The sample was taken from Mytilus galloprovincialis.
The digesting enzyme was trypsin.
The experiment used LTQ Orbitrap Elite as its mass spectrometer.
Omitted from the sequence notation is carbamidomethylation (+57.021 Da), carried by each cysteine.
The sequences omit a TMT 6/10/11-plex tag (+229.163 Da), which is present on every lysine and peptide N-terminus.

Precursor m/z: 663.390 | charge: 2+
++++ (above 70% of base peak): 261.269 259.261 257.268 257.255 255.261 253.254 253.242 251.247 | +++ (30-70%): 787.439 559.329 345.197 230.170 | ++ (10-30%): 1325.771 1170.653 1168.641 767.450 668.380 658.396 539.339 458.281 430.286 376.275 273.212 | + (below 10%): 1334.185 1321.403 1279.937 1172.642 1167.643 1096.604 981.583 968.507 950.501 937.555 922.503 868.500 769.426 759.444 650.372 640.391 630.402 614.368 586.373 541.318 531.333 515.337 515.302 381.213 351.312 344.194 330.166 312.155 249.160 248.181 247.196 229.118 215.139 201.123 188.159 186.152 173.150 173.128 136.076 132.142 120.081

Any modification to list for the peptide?
The answer is no.

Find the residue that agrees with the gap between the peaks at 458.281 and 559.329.
A gap of 101.048 fits threonine (T), residue mass 101.048.

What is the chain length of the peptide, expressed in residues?
7 residues long.

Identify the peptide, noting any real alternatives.
  DLTVEYK 98%

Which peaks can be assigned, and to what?
136.08 [Y immonium], 230.17 [intact tag], 312.16 [internal TVE-18], 330.17 [internal TVE], 345.20 [b1], 376.28 [y1], 430.29 [a2], 458.28 [b2], 531.33 [a3], 539.34 [y2], 541.32 [b3-18], 559.33 [b3], 630.40 [a4], 640.39 [b4-18], 650.37 [y3-18], 658.40 [b4], 668.38 [y3], 759.44 [a5], 767.45 [y4], 769.43 [b5-18], 787.44 [b5], 868.50 [y5], 922.50 [a6], 950.50 [b6], 981.58 [y6], 1325.77 [prec]